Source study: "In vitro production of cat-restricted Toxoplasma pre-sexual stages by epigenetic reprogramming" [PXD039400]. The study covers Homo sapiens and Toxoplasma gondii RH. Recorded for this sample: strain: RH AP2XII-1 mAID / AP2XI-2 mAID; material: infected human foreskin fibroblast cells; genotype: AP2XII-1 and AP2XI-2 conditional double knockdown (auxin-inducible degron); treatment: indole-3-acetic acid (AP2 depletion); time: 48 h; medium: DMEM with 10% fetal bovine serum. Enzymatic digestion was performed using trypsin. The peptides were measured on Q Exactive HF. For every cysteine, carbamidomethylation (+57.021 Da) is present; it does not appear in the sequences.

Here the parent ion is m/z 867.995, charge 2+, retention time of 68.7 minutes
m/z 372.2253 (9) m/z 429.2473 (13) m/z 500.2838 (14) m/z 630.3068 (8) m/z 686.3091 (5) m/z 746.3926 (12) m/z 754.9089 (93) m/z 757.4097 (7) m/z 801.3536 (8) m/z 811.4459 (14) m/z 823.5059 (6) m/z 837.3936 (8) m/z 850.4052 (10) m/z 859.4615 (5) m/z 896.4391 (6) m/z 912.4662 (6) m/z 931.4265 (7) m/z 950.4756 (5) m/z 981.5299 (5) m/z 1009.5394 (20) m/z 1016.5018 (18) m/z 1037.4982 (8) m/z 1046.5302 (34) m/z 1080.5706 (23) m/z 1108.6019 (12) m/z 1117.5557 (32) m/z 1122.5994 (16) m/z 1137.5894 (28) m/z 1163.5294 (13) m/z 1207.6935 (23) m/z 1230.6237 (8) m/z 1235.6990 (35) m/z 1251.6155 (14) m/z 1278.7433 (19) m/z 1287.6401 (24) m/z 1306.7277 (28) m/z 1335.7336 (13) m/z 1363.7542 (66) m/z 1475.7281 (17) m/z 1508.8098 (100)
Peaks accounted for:
y3 +PQK	372.2253
y4 +G	429.2473
y5 +A	500.2838
y8 +PLL	823.5059
y14	1508.8098
y14^2+	754.9089
y15^2+ +L	811.4459
b8	912.4662
b9 +P	1009.5394
b11 +LL	1235.6990
b12 +A	1306.7277
b13 +G	1363.7542
y14-17^2+	746.3926
a12	1278.7433
int(PTSDRE)	686.3091
Sequence: ILPTSDREPLLAGPQK, probability 50%; alternatively ILPTSDREPLIAGPQK, probability 50%
Precursor neutral mass: 1733.975 Da